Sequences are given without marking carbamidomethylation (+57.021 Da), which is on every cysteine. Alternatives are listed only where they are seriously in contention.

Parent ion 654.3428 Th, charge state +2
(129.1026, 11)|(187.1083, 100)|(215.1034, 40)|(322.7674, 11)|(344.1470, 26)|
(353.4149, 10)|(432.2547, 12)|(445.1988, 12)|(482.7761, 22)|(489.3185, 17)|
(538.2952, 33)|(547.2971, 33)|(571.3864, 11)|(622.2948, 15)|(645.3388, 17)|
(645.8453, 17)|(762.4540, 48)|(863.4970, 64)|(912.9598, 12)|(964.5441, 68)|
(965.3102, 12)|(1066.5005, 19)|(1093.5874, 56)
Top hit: DVETTSSVSVKR
Estimated probability: 90%
Chemical formula: C53H94N16O22
Precursor mass error: -1.4 ppm
Matched intensity: 85%
Bonds covered: 5 of 11
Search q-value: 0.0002
Protein: BRCA1-A complex subunit RAP80 (UIMC1, Q96RL1)
Position in protein: 21-32
Taxon: Homo sapiens
Observed mass: 1306.671 Da
Stretches of unproven order: D1-V2, S6-V8, S9-R12
Annotated peaks: 187.1083 a2, 215.1034 b2, 344.1470 b3, 432.2547 y8²⁺, 445.1988 b4, 482.7761 y9²⁺, 489.3185 y4, 538.2952 y10-H2O²⁺, 547.2971 y10²⁺, 645.3388 precursor-H2O²⁺, 645.8453 precursor-H2O²⁺ isotope, 762.4540 y7, 863.4970 y8, 964.5441 y9, 1093.5874 y10

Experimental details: The origin of the sample is Homo sapiens. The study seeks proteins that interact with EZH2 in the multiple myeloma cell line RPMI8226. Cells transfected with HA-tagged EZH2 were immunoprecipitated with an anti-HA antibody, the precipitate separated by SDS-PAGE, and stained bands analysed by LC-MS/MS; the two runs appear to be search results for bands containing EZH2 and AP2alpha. Experimental condition: strain: RPMI8226; material: myeloma cell line immunoprecipitate; genotype: transfected with HA-EZH2 plasmid; treatment: anti-HA immunoprecipitation (bait HA-EZH2); extract: anti-HA immunoprecipitate, SDS-PAGE gel band, trypsin digest. Proteins were subjected to digestion with trypsin. Tandem mass spectra were obtained on LTQ Orbitrap by means of HCD fragmentation.